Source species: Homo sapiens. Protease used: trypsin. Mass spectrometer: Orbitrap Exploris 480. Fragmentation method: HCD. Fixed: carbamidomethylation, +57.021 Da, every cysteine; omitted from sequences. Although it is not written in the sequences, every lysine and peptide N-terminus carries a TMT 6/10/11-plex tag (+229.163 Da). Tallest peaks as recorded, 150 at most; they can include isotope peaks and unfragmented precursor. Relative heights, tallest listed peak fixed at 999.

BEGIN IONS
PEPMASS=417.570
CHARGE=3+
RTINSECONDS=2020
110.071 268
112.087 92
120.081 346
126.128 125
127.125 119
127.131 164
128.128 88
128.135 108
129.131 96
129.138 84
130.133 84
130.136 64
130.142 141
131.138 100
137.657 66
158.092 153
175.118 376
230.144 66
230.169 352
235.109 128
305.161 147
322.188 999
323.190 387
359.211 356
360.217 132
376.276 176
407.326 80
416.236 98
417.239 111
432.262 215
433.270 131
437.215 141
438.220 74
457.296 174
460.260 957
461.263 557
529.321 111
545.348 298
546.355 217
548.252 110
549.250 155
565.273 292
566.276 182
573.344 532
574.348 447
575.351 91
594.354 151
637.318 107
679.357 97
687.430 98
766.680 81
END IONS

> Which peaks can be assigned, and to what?
175.118,y(1)
322.188,y(2)
437.215,y(3)
565.273,y(4)
359.211,b(1)
460.260,b(2)
573.344,b(3)
158.092,y(1)-17
305.161,y(2)-17
432.262,a(2)
545.348,a(3)
112.087,immonium R-17
120.081,immonium F
230.169,intact tag
126.128,reporter ion
127.125,reporter ion
127.131,reporter ion
128.128,reporter ion
128.135,reporter ion
129.131,reporter ion
129.138,reporter ion
130.133,reporter ion
130.136,reporter ion
130.142,reporter ion
131.138,reporter ion
323.190,y(2) 13C
360.217,b(1) 13C
433.270,a(2) 13C
438.220,y(3) 13C
461.263,b(2) 13C
546.355,a(3) 13C
566.276,y(4) 13C

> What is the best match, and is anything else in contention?
ETLLQDFR, confident

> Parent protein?
Protein AMBP (AMBP, P02760), residues 159 to 166.

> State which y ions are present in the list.
y1, y2, y3 and y4.

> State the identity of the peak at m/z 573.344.
m/z 573.344 is b(3): the first 3 residues (ETL), charge 1+.

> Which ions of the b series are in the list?
b1, b2 and b3.